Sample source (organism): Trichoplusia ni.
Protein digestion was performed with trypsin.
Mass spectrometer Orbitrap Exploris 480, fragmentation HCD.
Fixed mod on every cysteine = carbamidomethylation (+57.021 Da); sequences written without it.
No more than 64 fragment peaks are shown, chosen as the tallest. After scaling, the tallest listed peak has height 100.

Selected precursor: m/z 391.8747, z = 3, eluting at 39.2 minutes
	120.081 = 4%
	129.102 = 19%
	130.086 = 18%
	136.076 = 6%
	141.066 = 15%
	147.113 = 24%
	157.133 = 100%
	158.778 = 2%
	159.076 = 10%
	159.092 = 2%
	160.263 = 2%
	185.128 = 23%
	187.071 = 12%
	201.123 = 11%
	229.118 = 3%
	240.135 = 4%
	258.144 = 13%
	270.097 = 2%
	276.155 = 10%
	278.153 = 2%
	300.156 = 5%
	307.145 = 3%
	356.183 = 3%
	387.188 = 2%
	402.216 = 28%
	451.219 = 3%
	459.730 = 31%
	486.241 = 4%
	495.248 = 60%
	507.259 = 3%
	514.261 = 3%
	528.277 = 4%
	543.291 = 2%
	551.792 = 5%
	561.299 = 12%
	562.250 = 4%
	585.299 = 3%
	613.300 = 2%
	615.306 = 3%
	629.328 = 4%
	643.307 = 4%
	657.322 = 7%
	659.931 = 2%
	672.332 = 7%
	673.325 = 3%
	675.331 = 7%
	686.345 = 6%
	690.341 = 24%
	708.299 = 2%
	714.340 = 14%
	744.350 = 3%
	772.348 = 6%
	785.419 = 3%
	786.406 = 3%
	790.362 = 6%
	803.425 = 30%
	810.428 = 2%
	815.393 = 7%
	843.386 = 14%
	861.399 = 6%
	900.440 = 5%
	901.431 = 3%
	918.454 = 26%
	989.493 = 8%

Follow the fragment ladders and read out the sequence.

Precursor: m/z 391.8747; charge: 3+; neutral mass: 1172.602 Da.

y ladder (C-terminus first), start = water + proton (19.018):
y1 147.113: +128.095 = K
y2 276.155: +129.042 = E
y4 561.299: +285.144 = tentatively E + R, or V + W, order unknown
y5 690.341: +129.042 = E
y6 803.425: +113.084 = L/I
y7 918.454: +115.029 = D
y8 989.493: +71.039 = A
Going from the last y ion to the whole peptide (MH+): 184.12 = tentatively A + L/I, order unknown

What the steps support is {184.12}ADLE{285.144}EK; they leave the rest open. Mass does not tell L from I, so L stands for either.

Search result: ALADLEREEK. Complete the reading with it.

184.12: AL, 184.121 by calculation
285.144: RE, 285.144 by calculation
The whole peptide comes to 1172.604 Da, against 1172.602 measured.

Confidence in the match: 99%
Annotation: 129.102 -> y1-H2O, 130.086 -> y1-NH3, 147.113 -> y1, 157.133 -> a2, 159.076 -> internal AD-CO, 185.128 -> b2, 187.071 -> internal AD, 201.123 -> internal DL-CO, 229.118 -> internal DL, 258.144 -> y2-H2O, 276.155 -> y2, 300.156 -> internal LAD, 387.188 -> y3-H2O, 402.216 -> y6^2, 451.219 -> y7-NH3^2, 459.730 -> y7^2, 486.241 -> y8-H2O^2, 495.248 -> y8^2, 514.261 -> b9^2, 528.277 -> internal LERE, 543.291 -> y4-H2O, 551.792 -> y9^2, 561.299 -> y4, 672.332 -> y5-H2O, 690.341 -> y5, 785.419 -> y6-H2O, 786.406 -> y6-NH3, 803.425 -> y6, 900.440 -> y7-H2O, 901.431 -> y7-NH3, 918.454 -> y7, 989.493 -> y8